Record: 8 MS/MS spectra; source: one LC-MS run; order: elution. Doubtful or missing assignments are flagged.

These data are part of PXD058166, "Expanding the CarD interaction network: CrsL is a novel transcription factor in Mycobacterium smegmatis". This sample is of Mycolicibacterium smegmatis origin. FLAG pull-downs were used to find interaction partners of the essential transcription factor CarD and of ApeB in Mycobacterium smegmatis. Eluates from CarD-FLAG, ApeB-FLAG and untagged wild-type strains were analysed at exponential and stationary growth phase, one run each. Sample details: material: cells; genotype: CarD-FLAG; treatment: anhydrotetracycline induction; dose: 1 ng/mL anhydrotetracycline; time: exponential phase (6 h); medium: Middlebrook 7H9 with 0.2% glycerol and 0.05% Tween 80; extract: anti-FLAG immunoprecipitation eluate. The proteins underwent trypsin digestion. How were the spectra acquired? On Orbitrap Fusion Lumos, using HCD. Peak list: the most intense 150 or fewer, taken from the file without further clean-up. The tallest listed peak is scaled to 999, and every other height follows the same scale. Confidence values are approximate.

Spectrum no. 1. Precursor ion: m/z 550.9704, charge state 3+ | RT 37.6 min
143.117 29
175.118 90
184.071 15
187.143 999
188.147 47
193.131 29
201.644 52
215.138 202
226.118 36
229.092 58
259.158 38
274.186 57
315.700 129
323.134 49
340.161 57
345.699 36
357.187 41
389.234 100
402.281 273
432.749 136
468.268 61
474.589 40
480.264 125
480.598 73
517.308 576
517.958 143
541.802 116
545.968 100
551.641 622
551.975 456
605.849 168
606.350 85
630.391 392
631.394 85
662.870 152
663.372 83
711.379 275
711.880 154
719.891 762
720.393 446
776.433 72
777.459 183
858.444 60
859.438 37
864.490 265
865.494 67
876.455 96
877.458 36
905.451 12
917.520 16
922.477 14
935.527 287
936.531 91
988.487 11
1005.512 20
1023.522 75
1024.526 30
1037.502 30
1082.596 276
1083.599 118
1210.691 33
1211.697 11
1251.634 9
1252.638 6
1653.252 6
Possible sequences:
#1 NLNSRFAAFIDKVR [90%]
Elemental formula: C74H119N23O20
Precursor mass error: -6.5 ppm
Cleavages seen: 6 of 13
Interpreted peaks: 175.118 -> y1 +R, 274.186 -> y2 +V, 402.281 -> y3 +K, 201.644 -> y3++, 517.308 -> y4 +D, 259.158 -> y4++, 630.391 -> y5 +I, 315.700 -> y5++, 777.459 -> y6 +F, 389.234 -> y6++, 193.131 -> y3-NH3++, 631.394 -> y5 iso1

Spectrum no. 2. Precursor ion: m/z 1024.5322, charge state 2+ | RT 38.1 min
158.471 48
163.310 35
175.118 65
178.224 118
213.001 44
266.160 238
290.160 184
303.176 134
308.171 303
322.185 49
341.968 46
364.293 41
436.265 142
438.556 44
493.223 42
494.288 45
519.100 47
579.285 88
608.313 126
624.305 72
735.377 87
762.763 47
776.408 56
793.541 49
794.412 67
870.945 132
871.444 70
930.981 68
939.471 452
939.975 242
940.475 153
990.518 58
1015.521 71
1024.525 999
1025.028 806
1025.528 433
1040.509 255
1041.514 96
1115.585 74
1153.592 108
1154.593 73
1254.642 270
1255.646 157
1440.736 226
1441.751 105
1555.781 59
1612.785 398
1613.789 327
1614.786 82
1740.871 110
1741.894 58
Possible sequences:
#1 AVHKGDSVTITGFGVFEQR [99%]
Elemental formula: C91H142N26O28
Precursor mass error: +0.6 ppm
Cleavages seen: 12 of 18
Interpreted peaks: 175.118 -> y1 +R, 303.176 -> y2 +Q, 579.285 -> y4 +FE, 735.377 -> y6 +GV, 939.471 -> y8 +GF, 1040.509 -> y9 +T, 1153.592 -> y10 +I, 1254.642 -> y11 +T, 1440.736 -> y13 +SV, 1555.781 -> y14 +D, 1612.785 -> y15 +G, 1740.871 -> y16 +K, 870.945 -> y16++, 308.171 -> b3 +AVH, 436.265 -> b4 +K, 608.313 -> b6 +GD, 794.412 -> b8 +SV, 290.160 -> b3-H2O, 776.408 -> b8-H2O, 1015.521 -> parent-H2O++, 1024.525 -> parent++, 266.160 -> internal-HK, 871.444 -> y16++ iso1, 940.475 -> y8 iso1, 1025.028 -> parent++ iso1, 1025.528 -> parent++ iso2, 1041.514 -> y9 iso1, 1154.593 -> y10 iso1, 1255.646 -> y11 iso1, 1441.751 -> y13 iso1, 1613.789 -> y15 iso1, 1614.786 -> y15 iso2

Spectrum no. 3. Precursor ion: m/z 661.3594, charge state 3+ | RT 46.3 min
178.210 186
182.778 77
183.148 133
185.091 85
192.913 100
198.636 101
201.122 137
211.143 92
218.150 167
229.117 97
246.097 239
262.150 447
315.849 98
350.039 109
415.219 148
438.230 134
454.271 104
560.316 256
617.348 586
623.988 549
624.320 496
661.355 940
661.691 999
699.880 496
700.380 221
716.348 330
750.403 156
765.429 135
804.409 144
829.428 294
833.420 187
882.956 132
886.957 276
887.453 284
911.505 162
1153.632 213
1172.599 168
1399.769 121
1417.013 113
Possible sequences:
#1 RM[+15.9949]NIGQILETHLGWVAK [90%]
Elemental formula: C88H144N26O24S
Precursor mass error: -0.2 ppm
Cleavages seen: 7 of 16
Interpreted peaks: 218.150 -> y2 +AK, 560.316 -> y5 +GWV, 911.505 -> y8 +THL, 1153.632 -> y10 +LE, 716.348 -> b6, 829.428 -> b7 +I, 415.219 -> b7++, 1172.599 -> b10 +LET, 833.420 -> b14++, 882.956 -> b15++ +V, 201.122 -> y2-NH3, 765.429 -> b7-CH4SO, 661.355 -> parent+++, 661.691 -> parent+++ iso1

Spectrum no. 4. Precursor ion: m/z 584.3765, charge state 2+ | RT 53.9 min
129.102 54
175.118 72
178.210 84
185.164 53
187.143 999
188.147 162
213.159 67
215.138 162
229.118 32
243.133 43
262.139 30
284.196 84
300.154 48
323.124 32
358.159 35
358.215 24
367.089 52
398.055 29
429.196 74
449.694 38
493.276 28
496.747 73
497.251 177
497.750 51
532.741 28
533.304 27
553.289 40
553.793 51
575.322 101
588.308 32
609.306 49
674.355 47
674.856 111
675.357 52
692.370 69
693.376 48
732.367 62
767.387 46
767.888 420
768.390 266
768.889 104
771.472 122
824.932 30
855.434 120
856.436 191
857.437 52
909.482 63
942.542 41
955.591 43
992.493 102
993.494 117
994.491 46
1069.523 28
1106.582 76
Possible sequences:
#1 VLALPTVSVLR [90%]
Elemental formula: C54H98N14O14
Precursor mass error: -0.2 ppm
Cleavages seen: 4 of 10
Interpreted peaks: 175.118 -> y1 +R, 771.472 -> y7, 955.591 -> y9 +AL, 213.159 -> b2 +VL, 284.196 -> b3 +A, 185.164 -> a2

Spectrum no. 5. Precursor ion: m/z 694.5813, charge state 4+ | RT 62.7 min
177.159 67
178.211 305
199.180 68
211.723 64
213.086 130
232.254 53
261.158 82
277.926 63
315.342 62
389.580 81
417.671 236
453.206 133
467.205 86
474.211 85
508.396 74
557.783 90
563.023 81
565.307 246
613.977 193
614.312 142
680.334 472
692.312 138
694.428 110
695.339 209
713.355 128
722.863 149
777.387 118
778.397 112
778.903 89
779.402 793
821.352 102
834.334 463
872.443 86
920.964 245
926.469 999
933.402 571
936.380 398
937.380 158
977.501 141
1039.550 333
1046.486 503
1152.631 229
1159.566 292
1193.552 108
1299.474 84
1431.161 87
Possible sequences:
#1 SRFWDEDPDAIDTLHTVLEVTC[+57.0215]R [90%]
Elemental formula: C120H183N33O41S
Precursor mass error: -0.3 ppm
Cleavages seen: 6 of 22
Interpreted peaks: 777.387 -> y6, 977.501 -> y8 +TV, 557.783 -> y9++ +H, 613.977 -> y16+++, 692.312 -> b5, 821.352 -> b6 +E, 936.380 -> b7 +D, 713.355 -> y12-H2O++, 614.312 -> y16+++ iso1, 778.397 -> y6 iso1, 937.380 -> b7 iso1

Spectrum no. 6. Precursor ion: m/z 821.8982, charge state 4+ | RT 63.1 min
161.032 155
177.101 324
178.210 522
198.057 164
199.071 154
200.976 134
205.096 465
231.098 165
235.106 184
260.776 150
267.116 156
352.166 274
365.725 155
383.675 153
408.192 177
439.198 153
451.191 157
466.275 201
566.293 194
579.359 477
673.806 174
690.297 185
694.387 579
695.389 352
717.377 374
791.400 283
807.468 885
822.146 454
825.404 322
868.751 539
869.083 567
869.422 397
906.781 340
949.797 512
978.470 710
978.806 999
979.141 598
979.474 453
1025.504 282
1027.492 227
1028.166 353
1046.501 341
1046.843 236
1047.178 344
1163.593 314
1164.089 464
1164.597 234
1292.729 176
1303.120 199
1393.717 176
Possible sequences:
#1 FGFSEIM[+15.9949]MGTLEKDTTSGTDEALLDIYRK [45%]
#2 FGFSEIMM[+15.9949]GTLEKDTTSGTDEALLDIYRK [45%]
The fragments leave the site open.
Interpreted peaks (top candidate): 466.275 -> y3 +YRK, 579.359 -> y4 +I, 694.387 -> y5 +D, 807.468 -> y6 +L, 1393.717 -> y12, 791.400 -> y14++ +TS, 1163.593 -> y21++, 868.751 -> y23+++ +M[+15.9949]M, 978.470 -> y26+++ +SEI, 1027.492 -> y27+++ +F, 1046.501 -> y28+++ +G, 205.096 -> b2 +FG, 352.166 -> b3 +F, 439.198 -> b4 +S, 177.101 -> a2, 235.106 -> internal-FS, 695.389 -> y5 iso1, 869.083 -> y23+++ iso1, 869.422 -> y23+++ iso2, 978.806 -> y26+++ iso1, 979.141 -> y26+++ iso2, 979.474 -> y26+++ iso3, 1046.843 -> y28+++ iso1, 1047.178 -> y28+++ iso2, 1164.089 -> y21++ iso1, 1164.597 -> y21++ iso2

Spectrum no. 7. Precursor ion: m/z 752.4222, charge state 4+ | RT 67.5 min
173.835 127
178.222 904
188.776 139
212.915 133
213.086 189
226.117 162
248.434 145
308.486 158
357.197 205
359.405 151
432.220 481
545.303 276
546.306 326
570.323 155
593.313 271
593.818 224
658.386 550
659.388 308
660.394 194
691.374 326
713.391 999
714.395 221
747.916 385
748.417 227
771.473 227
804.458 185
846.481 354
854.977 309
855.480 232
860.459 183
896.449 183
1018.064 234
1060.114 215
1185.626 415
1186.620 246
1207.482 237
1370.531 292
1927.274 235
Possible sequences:
#1 LQKDPLKFDAPQLLTLPDIFPNGLANK [90%]
Elemental formula: C140H224N34O39
Precursor mass error: +0.2 ppm
Cleavages seen: 7 of 26
Interpreted peaks: 713.391 -> y7, 357.197 -> y7++, 860.459 -> y8 +F, 1185.626 -> y11 +PDI, 593.313 -> y11++, 691.374 -> b12++, 747.916 -> b13++ +L, 804.458 -> b14++ +L, 854.977 -> b15++ +T, 570.323 -> b15+++, 213.086 -> internal-DP, 226.117 -> internal-PQ, 593.818 -> y11++ iso1, 714.395 -> y7 iso1, 748.417 -> b13++ iso1, 855.480 -> b15++ iso1, 1186.620 -> y11 iso1
Probably co-isolated: TGAGSFDPQNDDYLILLAEGR, charge 3, m/z 751.37; its peaks: 432.220 -> y4, 545.303 -> y5, 658.386 -> y6, 771.473 -> y7

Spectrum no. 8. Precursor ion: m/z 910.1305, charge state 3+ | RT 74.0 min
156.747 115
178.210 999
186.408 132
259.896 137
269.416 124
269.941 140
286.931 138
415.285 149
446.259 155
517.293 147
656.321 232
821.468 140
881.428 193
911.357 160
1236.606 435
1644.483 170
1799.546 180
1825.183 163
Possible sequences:
#1 PSPSVTSPQVAVNDIGSAEDFLAAIDK [60%]
Interpreted peaks: 446.259 -> y4, 517.293 -> y5 +A, 1236.606 -> y12, 656.321 -> b7, 881.428 -> b9 +PQ